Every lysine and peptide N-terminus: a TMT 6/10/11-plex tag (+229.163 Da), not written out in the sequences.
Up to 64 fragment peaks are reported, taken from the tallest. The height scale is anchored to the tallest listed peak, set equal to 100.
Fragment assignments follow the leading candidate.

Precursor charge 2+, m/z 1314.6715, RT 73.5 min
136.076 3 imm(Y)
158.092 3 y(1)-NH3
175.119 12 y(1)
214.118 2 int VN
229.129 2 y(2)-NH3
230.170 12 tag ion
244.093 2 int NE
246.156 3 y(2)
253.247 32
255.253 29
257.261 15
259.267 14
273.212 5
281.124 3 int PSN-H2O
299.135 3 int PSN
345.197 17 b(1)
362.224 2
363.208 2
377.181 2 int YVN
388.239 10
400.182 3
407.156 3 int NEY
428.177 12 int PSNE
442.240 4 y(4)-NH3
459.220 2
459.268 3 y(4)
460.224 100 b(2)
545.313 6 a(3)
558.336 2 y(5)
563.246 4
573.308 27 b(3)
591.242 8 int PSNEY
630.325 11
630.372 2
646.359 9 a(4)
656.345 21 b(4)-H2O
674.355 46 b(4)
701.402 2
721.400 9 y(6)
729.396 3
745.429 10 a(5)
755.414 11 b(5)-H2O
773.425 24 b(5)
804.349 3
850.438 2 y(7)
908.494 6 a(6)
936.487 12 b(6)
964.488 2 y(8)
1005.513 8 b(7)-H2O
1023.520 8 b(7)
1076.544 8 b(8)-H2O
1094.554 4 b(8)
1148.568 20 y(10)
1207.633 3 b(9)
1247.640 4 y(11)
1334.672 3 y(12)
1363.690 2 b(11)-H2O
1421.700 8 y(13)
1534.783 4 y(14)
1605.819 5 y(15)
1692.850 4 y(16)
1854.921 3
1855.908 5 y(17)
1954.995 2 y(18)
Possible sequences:
#1 DDITVYSALSSVPSNEYVNVAR 99%
Mods: only the fixed ones | Elemental formula: C112[13C]4H183N28[15N]O40 | Share of listed intensity explained: 77% | Organism: Pisum sativum

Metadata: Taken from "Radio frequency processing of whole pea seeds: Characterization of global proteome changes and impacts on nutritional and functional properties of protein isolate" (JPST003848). This one is from Lathyrus oleraceus subsp. oleraceus. The sample: material: seed protein isolate. The proteins were cleaved with trypsin. The spectra were recorded on Q Exactive.